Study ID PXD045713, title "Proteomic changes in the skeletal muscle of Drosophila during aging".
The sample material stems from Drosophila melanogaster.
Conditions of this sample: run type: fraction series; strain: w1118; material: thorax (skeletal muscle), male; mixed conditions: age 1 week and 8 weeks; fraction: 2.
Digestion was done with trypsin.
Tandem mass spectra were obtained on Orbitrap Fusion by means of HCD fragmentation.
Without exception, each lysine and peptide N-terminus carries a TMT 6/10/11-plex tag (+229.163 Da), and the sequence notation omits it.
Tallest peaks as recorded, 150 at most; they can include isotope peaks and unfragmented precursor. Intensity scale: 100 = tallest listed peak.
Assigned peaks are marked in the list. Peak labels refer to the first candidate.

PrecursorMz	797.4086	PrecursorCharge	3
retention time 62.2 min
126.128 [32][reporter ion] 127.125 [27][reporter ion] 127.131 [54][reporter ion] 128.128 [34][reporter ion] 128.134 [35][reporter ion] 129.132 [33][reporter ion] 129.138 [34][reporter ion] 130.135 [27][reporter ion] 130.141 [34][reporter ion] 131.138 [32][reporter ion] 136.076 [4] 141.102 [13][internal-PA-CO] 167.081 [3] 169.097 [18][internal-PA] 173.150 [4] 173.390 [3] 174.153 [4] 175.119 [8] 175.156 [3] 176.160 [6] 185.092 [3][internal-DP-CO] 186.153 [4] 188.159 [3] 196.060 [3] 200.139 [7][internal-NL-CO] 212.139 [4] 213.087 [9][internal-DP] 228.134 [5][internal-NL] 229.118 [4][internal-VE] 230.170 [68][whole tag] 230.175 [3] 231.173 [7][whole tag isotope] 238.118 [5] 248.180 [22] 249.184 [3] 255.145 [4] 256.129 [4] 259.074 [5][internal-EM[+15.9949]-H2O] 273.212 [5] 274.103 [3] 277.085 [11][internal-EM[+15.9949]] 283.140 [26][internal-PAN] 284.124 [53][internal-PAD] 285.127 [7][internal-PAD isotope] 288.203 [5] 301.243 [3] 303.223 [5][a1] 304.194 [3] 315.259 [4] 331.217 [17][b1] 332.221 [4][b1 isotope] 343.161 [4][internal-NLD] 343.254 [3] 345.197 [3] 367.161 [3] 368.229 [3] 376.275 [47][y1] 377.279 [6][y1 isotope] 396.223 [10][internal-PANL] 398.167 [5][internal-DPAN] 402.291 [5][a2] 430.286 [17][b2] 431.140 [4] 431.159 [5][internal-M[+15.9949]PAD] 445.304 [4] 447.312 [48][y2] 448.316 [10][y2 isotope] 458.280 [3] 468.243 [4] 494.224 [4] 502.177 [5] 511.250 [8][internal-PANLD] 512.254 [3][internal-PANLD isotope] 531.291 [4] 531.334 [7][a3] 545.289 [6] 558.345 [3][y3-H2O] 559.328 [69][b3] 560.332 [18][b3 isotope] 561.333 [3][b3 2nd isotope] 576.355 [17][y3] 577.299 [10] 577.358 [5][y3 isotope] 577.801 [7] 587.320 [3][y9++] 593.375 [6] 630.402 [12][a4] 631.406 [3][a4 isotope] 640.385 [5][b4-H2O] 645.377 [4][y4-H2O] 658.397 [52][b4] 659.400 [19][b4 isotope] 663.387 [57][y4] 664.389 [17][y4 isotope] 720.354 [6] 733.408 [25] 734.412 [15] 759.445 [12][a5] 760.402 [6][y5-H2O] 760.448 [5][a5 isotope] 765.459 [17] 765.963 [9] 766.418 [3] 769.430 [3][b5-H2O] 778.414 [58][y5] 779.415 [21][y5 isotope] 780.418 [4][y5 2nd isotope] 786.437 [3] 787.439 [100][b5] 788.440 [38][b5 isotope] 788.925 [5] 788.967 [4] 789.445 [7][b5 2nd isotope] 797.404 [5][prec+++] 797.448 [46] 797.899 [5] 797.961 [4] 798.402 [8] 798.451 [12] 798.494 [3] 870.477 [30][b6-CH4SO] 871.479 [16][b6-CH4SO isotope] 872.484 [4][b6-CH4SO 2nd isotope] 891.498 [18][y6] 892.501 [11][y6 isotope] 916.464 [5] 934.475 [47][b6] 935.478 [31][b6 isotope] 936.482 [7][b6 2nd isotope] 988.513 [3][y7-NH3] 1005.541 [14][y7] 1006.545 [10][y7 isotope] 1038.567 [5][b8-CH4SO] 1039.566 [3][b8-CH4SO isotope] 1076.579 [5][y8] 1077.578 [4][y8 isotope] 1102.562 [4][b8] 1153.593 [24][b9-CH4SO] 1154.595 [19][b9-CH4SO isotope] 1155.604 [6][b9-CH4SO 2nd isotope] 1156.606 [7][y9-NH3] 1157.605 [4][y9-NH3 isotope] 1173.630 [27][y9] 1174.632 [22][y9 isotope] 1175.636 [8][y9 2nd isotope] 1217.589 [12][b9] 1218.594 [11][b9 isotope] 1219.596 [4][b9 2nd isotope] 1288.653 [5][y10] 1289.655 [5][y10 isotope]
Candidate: TVEVEM[+15.9949]PADPANLDSEAK (prob. 99%)
Formula: C96[13C]8H170N22[15N]2O37S
Precursor mass error: -2.0 ppm
Bond coverage: 16 of 17
Organism: Drosophila melanogaster
Precursor neutral mass: 2389.204 Da
Stretches of unproven order: P7-A8